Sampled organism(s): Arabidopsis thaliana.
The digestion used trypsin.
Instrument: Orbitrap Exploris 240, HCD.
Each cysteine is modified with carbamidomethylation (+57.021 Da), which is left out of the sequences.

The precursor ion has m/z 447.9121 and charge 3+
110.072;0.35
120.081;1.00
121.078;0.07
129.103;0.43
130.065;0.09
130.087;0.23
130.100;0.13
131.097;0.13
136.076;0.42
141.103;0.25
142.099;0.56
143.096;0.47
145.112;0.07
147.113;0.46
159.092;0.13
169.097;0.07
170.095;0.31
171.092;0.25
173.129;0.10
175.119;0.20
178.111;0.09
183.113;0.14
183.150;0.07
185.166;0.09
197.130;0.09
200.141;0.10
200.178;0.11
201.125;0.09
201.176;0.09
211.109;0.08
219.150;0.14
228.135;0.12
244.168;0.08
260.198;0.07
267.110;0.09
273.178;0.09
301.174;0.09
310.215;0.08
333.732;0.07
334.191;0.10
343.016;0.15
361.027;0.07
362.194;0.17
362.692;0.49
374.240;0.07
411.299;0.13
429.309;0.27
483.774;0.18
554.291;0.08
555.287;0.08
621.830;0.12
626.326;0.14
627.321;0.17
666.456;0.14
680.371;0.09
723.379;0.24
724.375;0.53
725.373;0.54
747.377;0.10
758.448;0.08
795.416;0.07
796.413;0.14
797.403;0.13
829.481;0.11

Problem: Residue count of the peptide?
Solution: Residue count: 12.

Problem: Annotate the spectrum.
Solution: y1 +K 147.11; y2 +I 260.20; y3 +N 374.24; y7 758.45; y8 +A 829.48; y9²⁺ +H 483.77; y11²⁺ +FE 621.83; y1-H2O 129.10; y1-NH3 130.09; a2 219.15; H immonium 110.07; F immonium 120.08

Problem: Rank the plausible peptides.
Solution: VFEHAGDLVNIK
Confidence: 99%

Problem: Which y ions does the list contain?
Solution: y1, y2, y3, y7, y8, y9 and y11.

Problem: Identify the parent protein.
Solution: AP-4 complex subunit epsilon (At1g31730, Q8L7A9), residues 443 to 454; it is shared, with other genes numbering 2.

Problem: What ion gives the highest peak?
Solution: The identity of the m/z 120.081 peak is F immonium: the immonium ion of phenylalanine.